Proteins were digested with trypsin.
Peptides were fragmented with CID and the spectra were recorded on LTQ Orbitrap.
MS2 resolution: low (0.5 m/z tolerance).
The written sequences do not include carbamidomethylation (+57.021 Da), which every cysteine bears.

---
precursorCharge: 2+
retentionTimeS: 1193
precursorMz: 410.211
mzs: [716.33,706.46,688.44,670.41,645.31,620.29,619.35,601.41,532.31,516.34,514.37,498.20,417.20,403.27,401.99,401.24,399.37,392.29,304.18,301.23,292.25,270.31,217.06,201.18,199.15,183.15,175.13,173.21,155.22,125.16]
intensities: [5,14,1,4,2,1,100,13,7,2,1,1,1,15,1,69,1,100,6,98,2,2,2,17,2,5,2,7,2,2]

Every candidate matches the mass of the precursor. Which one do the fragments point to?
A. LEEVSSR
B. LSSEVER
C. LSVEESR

B fits best. Matched b and y ions: 3 for A, 10 for B and 5 for C.

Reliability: very high, 99%
Ions assigned: y1 = 175.13, y2 = 304.18, y3 = 403.27, y4 = 532.31, y5 = 619.35, y6 = 706.46, b2 = 201.18, b4 = 417.20, b5 = 516.34, b6 = 645.31, y5-H2O = 601.41, y5-H2O²⁺ = 301.23, b2-H2O = 183.15, a2 = 173.21, parent-H2O²⁺ = 401.24, y5 M+1 = 620.29